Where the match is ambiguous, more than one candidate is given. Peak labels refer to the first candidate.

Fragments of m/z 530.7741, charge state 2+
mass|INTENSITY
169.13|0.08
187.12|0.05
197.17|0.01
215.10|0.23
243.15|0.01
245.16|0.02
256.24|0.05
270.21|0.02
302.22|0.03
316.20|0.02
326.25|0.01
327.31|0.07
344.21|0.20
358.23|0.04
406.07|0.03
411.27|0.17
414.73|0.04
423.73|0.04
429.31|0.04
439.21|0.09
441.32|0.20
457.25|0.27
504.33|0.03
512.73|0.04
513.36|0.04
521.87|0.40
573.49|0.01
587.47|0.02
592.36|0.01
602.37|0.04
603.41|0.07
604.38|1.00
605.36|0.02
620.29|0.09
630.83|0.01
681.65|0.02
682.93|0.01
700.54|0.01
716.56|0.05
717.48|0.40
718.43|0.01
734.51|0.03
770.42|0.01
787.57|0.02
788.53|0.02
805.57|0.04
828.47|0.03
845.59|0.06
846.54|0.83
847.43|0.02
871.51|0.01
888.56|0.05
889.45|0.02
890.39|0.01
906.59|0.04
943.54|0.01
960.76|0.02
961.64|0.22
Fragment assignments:
256.24: y(2)
327.31: y(3)
441.32: y(4)
604.38: y(5)
717.48: y(6)
846.54: y(7)
961.64: y(8)
215.10: b(2)
344.21: b(3)
457.25: b(4)
620.29: b(5)
734.51: b(6)
805.57: b(7)
906.59: b(8)
828.47: y(7)-H2O
943.54: y(8)-H2O
197.17: b(2)-H2O
439.21: b(4)-H2O
602.37: b(5)-H2O
788.53: b(7)-NH3
888.56: b(8)-H2O
187.12: a(2)
316.20: a(3)
429.31: a(4)
521.87: p-H2O²⁺
605.36: y(5) 13C
718.43: y(6) 13C
847.43: y(7) 13C
Top hit: VDELYNATK[Label:13C(6)15N(2)]
P(correct): 99%
Molecular formula: C40[13C]6H73N9[15N]2O17 | Calculated monoisotopic mass: 1059.5328 Da | Share of listed intensity explained: 82% | Bond coverage: 8 of 8 | Source protein: Superoxide dismutase [Mn/Fe] 1 (sodA, P0A0J1) | Species: Staphylococcus aureus | Observed mass: 1059.534 Da | Order not shown by the fragments: none

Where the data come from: Material from Staphylococcus aureus subsp. aureus str. Newman was analysed. Sample details: strain: Newman; material: cells; medium: chemically defined medium without methionine; treatment: methionine addition after methionine deprivation; dose: 10 mM methionine. Digestion enzyme: trypsin. Fragment m/z values are accurate only to about 0.5.